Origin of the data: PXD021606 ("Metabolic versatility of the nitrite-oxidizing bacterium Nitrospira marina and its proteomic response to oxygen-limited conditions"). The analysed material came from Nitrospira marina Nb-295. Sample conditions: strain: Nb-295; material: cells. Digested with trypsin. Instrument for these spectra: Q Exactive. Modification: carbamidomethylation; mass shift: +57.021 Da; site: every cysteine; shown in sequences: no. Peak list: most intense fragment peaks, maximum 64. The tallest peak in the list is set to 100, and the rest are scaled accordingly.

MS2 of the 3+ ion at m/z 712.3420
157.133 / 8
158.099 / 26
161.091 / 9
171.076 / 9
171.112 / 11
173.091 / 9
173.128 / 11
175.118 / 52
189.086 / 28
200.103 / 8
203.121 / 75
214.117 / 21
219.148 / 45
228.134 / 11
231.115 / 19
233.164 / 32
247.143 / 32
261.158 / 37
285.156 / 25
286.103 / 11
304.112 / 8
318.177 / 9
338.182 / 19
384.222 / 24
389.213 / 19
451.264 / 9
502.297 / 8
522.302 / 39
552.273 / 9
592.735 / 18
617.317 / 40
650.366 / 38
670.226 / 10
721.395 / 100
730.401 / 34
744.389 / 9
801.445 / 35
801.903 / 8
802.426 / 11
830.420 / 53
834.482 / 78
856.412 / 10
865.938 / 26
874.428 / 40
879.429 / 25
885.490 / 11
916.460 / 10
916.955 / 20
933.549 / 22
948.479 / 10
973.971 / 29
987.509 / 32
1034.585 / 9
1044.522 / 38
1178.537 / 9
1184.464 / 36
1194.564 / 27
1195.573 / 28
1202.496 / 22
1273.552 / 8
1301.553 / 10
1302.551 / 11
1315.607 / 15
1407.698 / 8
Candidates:
#1 TSDTAGDGTTTATVLAQAIYR with a sodium ion in place of a proton (+21.982 Da) (unlocalised) (confidence 90%)
Precursor neutral mass: 2134.004 Da
Fragment annotation: 175.118 = y1 | 338.182 = y2 | 451.264 = y3 | 522.302 = y4 | 650.366 = y5 | 721.395 = y6 | 834.482 = y7 | 933.549 = y8 | 1034.585 = y9 | 801.903 = y15^2+ | 830.420 = y16^2+ | 865.938 = y17^2+ | 916.460 = y18^2+ | 973.971 = y19^2+ | 189.086 = b2 | 304.112 = b3 | 670.226 = b7 | 1301.553 = b14 | 171.076 = b2-18 | 286.103 = b3-18 | 1184.464 = b13-18 | 161.091 = a2 | 1273.552 = a14 | 173.091 = internal TA | 200.103 = internal AQ | 384.222 = internal LAQA | 916.955 = y18^2+ isotope | 1302.551 = b14 isotope